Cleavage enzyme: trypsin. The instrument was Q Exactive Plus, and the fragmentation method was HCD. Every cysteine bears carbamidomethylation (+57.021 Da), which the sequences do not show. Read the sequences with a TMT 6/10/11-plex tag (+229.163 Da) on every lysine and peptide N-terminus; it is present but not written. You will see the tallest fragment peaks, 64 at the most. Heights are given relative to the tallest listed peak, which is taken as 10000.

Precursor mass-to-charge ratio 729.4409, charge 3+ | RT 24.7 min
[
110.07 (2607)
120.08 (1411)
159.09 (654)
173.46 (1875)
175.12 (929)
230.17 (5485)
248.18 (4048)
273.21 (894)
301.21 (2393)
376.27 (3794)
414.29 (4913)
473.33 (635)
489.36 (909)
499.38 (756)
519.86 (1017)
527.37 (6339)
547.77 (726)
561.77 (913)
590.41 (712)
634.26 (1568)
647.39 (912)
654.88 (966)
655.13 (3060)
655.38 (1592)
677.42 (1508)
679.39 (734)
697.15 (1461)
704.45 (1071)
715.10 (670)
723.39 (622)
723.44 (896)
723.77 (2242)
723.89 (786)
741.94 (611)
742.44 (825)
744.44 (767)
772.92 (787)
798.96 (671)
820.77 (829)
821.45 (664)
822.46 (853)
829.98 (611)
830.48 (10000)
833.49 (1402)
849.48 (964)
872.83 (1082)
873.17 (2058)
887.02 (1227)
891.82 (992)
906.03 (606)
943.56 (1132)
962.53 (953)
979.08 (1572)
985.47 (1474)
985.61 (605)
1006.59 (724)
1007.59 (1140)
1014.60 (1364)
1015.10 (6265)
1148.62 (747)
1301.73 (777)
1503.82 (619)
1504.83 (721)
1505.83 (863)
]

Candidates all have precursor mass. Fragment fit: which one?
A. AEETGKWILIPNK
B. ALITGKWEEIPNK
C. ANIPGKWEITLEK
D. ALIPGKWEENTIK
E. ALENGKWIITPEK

ALIPGKWEENTIK, candidate D.

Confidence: secure, 99%
Ions assigned:
159.09  imm W
230.17  cleaved tag
273.21  a_1
301.21  b_1
376.27  y_1
414.29  b_2
489.36  y_2
499.38  a_3
519.86  b_6(2+)
527.37  b_3
590.41  y_3
677.42  b_8(2+)
704.45  y_4
723.44  precursor-H2O(3+)
723.77  precursor-NH3(3+)
741.94  b_9(2+)
742.44  b_9(2+) M+1
798.96  b_10(2+)
830.48  y_10(2+)
833.49  y_5
849.48  b_11(2+)
887.02  y_11(2+)
906.03  b_12(2+)
943.56  y_12(2+)
962.53  y_6
1148.62  y_7